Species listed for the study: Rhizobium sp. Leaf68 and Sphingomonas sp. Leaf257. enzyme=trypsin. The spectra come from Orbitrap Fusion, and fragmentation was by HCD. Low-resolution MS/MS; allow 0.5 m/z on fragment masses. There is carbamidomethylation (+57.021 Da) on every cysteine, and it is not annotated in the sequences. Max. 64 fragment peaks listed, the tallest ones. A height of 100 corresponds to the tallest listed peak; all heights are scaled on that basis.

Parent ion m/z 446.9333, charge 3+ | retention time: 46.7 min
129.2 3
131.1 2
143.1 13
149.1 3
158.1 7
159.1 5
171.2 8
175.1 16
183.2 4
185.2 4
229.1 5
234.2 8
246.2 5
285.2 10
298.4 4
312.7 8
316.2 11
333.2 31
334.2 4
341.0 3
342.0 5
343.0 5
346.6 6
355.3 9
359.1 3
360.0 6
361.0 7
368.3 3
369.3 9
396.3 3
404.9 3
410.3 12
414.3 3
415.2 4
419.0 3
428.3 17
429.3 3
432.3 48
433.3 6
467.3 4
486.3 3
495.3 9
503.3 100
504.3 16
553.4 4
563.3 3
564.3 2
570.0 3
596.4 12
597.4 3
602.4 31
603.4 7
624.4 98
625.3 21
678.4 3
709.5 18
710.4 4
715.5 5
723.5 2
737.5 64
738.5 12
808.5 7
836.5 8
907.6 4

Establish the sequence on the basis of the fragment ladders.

Precursor: m/z 446.9333; charge: 3+; neutral mass: 1337.778 Da.

We read the y series from the C-terminus, starting from water plus a proton (19.018):
y1 175.1: +156.1 = R
y2 246.2: +71.1 = A
y3 333.2: +87.0 = S
y4 432.3: +99.1 = V
y5 503.3: +71.0 = A
y6 602.4: +99.1 = V
y7 715.5: +113.1 = L/I
What is left from the last y ion to MH+: 623.3 = residues not identified by this step

Stepping through the b ions from the N-terminus, beginning from a proton (1.007):
b ion 129.2: +128.2 = possibly K/Q, or A + G (order not shown)
b ion 285.2: +156.0 = R
b ion 495.3: +210.1 = possibly L/I + P (order not shown)
b ion 624.4: +129.1 = E
b ion 737.5: +113.1 = L/I
b ion 836.5: +99.0 = V
b ion 907.6: +71.1 = A

That gives [128.2]R[210.1]ELVAVSAR; these steps do not settle the rest. I and L are not distinguished.

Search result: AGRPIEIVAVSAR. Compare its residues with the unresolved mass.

128.2 = AG (calculated 128.059)
210.1 = PI (calculated 210.137)
The whole peptide comes to 1337.778 Da, against 1337.778 measured.

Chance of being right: 0.99
Marked peaks: y1 = 175.1, y2 = 246.2, y3 = 333.2, y4 = 432.3, y5 = 503.3, y6 = 602.4, y7 = 715.5, b2 = 129.2, b3 = 285.2, b3^2 = 143.1, b5 = 495.3, b6 = 624.4, b6^2 = 312.7, b7 = 737.5, b7^2 = 369.3, b8 = 836.5, b9 = 907.6, y2-NH3 = 229.1, y3-NH3 = 316.2, y4-NH3 = 415.2, y5-NH3 = 486.3, a7 = 709.5, y4 13C = 433.3, y5 13C = 504.3, y6 13C = 603.4, b6 13C = 625.3, b7 13C = 738.5